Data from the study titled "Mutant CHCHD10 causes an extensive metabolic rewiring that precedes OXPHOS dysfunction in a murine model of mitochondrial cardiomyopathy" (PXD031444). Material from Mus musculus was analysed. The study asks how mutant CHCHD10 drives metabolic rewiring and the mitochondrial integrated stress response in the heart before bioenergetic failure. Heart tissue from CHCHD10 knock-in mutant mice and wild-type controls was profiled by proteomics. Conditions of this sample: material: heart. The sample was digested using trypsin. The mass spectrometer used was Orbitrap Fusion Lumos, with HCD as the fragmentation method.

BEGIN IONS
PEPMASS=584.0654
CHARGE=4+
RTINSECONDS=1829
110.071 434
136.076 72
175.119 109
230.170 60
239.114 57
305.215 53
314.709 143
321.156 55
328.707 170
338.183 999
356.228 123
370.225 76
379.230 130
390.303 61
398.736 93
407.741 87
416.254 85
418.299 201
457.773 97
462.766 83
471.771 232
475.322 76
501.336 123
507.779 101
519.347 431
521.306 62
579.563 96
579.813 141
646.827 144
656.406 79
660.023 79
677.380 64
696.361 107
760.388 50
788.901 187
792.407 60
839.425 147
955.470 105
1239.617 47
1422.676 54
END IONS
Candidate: (tmtpro)-ITHTGQVYDEK(tmtpro)DYR, probability 0.99
PTMs: a TMTpro tag on the N-terminus and a TMTpro tag on K11
Elemental formula: C91[13C]14H163N23[15N]4O32
Share of listed intensity explained: 84%
Bond coverage: 10 of 13
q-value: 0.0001
Species: Mus musculus
Interpreted peaks: 175.119 y1, 338.183 y2, 507.779 y5++, 646.827 y7++, 696.361 y8++, 760.388 y9++, 788.901 y10++, 839.425 y11++, 418.299 b1, 519.347 b2, 656.406 b3, 328.707 b3++, 379.230 b4++, 407.741 b5++, 471.771 b6++, 521.306 b7++, 321.156 y2-NH3, 501.336 b2-H2O, 370.225 b4-H2O++, 398.736 b5-H2O++, 462.766 b6-H2O++, 390.303 a1, 579.563 precursor-H2O++++, 579.813 precursor-NH3++++, 239.114 internal TH, 677.380 internal DEK(tmtpro), 792.407 internal DEK(tmtpro)D, 110.071 imm(H), 136.076 imm(Y), 305.215 intact tag